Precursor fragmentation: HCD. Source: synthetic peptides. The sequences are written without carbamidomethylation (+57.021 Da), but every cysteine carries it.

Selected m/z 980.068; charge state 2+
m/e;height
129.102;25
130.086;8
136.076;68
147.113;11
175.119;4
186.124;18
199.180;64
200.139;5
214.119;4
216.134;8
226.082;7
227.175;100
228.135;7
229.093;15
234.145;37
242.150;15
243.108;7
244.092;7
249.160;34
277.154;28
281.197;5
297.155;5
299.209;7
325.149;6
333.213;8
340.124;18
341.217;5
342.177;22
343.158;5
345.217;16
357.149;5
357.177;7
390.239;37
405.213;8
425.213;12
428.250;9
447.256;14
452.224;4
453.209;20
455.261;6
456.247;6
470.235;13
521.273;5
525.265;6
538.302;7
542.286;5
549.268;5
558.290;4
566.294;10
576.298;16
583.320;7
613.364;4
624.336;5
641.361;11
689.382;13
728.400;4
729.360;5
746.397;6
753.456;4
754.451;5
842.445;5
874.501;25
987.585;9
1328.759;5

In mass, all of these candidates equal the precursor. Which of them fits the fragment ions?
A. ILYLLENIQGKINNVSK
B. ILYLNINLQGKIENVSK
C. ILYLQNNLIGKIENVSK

Candidate C. Matching the b and y ions to the spectrum gives 6 for A, 9 for B and 11 for C.

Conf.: confident
Labelled peaks:
227.175 b2
136.076 imm. Y
199.180 a2
234.145 y2
390.239 b3
249.160 LY-CO internal
277.154 LY internal
874.501 y8
129.102 y1-H2O
342.177 NNL internal
186.124 GK internal
576.298 y5
242.150 LQ internal
229.093 NN internal
447.256 y4
689.382 y6
470.235 LQNN internal
147.113 y1
428.250 GKIE internal
987.585 y9
216.134 y2-H2O
405.213 YLQ internal
130.086 y1-NH3
333.213 y3
244.092 EN internal
357.177 IEN internal
243.108 QN internal
226.082 EN-H2O internal
228.135 NL internal
299.209 IGK internal
456.247 IENV internal
455.261 NNLI internal
341.217 NLI internal
842.445 b7-NH3
1328.759 y12
357.149 QNN internal
200.139 NL-CO internal
728.400 b6-NH3
558.290 y5-H2O
214.119 NV internal